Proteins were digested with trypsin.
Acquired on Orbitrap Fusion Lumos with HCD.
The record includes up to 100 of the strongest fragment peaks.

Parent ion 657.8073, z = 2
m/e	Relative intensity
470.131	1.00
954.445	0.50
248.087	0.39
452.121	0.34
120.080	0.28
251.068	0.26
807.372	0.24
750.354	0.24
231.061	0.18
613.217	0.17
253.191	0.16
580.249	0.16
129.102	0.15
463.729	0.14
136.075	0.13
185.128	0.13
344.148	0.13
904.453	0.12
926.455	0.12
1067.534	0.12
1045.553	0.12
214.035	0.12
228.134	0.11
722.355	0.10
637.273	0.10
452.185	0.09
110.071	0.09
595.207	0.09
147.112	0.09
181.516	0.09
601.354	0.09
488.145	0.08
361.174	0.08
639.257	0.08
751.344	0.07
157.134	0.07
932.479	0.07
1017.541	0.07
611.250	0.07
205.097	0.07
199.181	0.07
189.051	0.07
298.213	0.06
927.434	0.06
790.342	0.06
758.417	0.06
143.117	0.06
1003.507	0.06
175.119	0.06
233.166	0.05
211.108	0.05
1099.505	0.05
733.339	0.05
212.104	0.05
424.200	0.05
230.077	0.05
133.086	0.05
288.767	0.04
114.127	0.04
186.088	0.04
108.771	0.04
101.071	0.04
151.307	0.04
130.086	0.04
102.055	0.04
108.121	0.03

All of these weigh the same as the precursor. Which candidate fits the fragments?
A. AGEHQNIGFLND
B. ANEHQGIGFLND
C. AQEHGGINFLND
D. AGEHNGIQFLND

Option B: ANEHQGIGFLND.

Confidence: 99%
Assigned peaks: 248.087: y2, 361.174: y3, 186.088: b2, 452.185: b4, 580.249: b5, 637.273: b6, 750.354: b7, 807.372: b8, 954.445: b9, 1067.534: b10, 230.077: y2-H2O, 231.061: y2-NH3, 344.148: y3-NH3, 733.339: b7-NH3, 790.342: b8-NH3, 722.355: a7, 926.455: a9, 228.134: internal-GIG, 101.071: immonium Q, 102.055: immonium E, 110.071: immonium H, 120.080: immonium F